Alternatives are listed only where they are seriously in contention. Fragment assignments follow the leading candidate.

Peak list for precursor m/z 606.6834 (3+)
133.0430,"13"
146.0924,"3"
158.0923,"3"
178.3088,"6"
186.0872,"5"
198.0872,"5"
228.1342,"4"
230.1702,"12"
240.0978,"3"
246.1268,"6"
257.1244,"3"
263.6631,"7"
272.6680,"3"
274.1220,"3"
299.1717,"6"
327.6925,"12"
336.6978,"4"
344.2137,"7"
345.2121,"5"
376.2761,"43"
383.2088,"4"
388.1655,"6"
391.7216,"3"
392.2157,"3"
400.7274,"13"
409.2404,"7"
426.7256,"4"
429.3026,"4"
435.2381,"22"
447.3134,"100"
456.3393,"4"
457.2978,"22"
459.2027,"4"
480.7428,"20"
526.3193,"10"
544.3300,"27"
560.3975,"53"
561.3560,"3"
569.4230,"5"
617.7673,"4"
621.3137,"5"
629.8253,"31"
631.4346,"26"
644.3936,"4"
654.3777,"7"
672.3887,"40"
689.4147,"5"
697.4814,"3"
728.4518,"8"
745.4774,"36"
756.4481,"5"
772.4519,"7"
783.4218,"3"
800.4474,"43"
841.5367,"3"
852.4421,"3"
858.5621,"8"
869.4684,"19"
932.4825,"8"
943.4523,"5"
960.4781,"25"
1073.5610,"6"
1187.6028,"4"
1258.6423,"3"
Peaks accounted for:
y1 +K(tmt) 376.2761
y2 +A 447.3134
y3 +L 560.3975
y4 +A 631.4346
y5 +N 745.4774
y6 +L 858.5621
b1 +(tmt)-N 344.2137
b2 +L 457.2978
b3 +S 544.3300
b4 +Q 672.3887
b5 +Q 800.4474
b6 +C(cam) 960.4781
b7 +L 1073.5610
b8 +N 1187.6028
b9 +A 1258.6423
y5-NH3 728.4518
y6-NH3 841.5367
b3-H2O 526.3193
b4-H2O 654.3777
b5-NH3 783.4218
b6-NH3 943.4523
a2 429.3026
a4 644.3936
a5 772.4519
a6 932.4825
int. NA-CO 158.0923
int. NA 186.0872
int. LN 228.1342
int. C(cam)L-CO 246.1268
int. QQ 257.1244
int. C(cam)L 274.1220
int. LNA 299.1717
int. C(cam)LN 388.1655
int. C(cam)LNA 459.2027
imm. C(cam) 133.0430
whole tag 230.1702
Plausible peptides:
  (tmt)-NLSQQC(cam)LNALAK(tmt) | 0.99
PTMs: a TMT 6/10/11-plex tag on the N-terminus, carbamidomethylation on C6 and a TMT 6/10/11-plex tag on K12; Elemental formula: C72[13C]8H138N20[15N]2O23S; Monoisotopic mass: 1817.0235 Da; Error: +2.7 ppm; Intensity explained: 73%; Backbone bonds with an ion: 11 of 11; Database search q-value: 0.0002; Residues the ladder does not order: none

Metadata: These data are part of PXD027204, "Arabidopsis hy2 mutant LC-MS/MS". The biological source of the sample is Arabidopsis thaliana. Recorded for this sample: strain: Col-4; material: seedlings; genotype: wild type; medium: half-strength Murashige and Skoog, 1% sucrose, agar; fraction: 5. The peptides result from digestion with trypsin. Instrument and fragmentation method: Orbitrap Fusion Lumos, HCD.